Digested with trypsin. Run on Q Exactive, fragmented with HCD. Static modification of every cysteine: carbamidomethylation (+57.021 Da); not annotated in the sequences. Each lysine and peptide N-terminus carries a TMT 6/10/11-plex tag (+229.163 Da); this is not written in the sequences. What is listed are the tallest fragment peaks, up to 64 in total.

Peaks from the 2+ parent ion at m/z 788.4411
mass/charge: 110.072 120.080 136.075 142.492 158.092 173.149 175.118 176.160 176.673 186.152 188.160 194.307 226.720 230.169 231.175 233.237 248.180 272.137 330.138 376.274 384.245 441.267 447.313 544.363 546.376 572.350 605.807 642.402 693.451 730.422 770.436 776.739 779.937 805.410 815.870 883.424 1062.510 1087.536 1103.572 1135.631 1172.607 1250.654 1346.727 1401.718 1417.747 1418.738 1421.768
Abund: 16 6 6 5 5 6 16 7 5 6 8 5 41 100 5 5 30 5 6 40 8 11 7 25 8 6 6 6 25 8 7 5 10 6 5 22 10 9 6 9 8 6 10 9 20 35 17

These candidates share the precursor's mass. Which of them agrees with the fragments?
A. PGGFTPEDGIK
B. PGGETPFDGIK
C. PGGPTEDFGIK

Answer: C

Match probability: 99%
Identified fragments:
mz,ion
230.17,tag ion
376.27,y1+
693.45,y4+
883.42,b7+
441.27,b3+
779.94,precursor-NH3++
1087.54,b9+
1135.63,y8+
546.38,y3+
384.25,b2+
120.08,imm F
231.18,tag ion isotope